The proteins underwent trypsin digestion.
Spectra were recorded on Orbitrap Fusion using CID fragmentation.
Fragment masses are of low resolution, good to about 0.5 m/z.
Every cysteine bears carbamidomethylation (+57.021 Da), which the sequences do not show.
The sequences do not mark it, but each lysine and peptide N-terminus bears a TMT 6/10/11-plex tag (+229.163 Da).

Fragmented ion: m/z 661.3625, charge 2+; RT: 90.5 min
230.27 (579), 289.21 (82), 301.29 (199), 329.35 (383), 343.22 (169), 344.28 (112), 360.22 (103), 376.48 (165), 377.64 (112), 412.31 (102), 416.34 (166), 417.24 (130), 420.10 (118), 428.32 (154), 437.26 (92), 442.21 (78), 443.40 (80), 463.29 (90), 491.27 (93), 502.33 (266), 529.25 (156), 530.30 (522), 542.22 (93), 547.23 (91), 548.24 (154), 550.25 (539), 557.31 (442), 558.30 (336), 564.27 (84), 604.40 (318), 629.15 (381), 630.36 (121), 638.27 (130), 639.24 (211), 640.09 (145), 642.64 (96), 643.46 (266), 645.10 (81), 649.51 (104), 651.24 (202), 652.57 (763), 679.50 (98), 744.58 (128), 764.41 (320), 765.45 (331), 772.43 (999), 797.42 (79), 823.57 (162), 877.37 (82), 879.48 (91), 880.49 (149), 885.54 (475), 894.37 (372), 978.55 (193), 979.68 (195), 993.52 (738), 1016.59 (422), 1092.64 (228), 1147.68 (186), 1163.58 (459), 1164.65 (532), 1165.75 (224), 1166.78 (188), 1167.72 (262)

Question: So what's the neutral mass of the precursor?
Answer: Neutral mass = 2 × (m/z − 1.00728) = 1320.710 Da.

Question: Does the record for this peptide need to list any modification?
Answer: Negative.

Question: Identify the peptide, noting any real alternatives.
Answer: VVNTEIMMR - 99%

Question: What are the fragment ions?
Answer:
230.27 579 ?
289.21 82 ?
301.29 199 a1
329.35 383 b1
343.22 169 ?
344.28 112 ?
360.22 103 ?
376.48 165 ?
377.64 112 ?
412.31 102 ?
416.34 166 ?
417.24 130 ?
420.10 118 ?
428.32 154 b2
437.26 92 y3
442.21 78 ?
443.40 80 ?
463.29 90 ?
491.27 93 ?
502.33 266 ?
529.25 156 ?
530.30 522 ?
542.22 93 b3
547.23 91 ?
548.24 154 ?
550.25 539 y4
557.31 442 ?
558.30 336 ?
564.27 84 ?
604.40 318 ?
629.15 381 ?
630.36 121 ?
638.27 130 ?
639.24 211 ?
640.09 145 ?
642.64 96 ?
643.46 266 b4
645.10 81 ?
649.51 104 ?
651.24 202 ?
652.57 763 precursor-H2O 2+
679.50 98 ?
744.58 128 ?
764.41 320 ?
765.45 331 ?
772.43 999 b5
797.42 79 ?
823.57 162 ?
877.37 82 y7-NH3
879.48 91 ?
880.49 149 ?
885.54 475 b6
894.37 372 y7
978.55 193 ?
979.68 195 ?
993.52 738 y8
1016.59 422 b7
1092.64 228 ?
1147.68 186 b8
1163.58 459 ?
1164.65 532 ?
1165.75 224 ?
1166.78 188 ?
1167.72 262 ?

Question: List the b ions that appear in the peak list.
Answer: b1, b2, b3, b4, b5, b6, b7 and b8.

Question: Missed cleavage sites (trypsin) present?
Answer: No missed sites.

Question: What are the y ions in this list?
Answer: y3, y4, y7 and y8.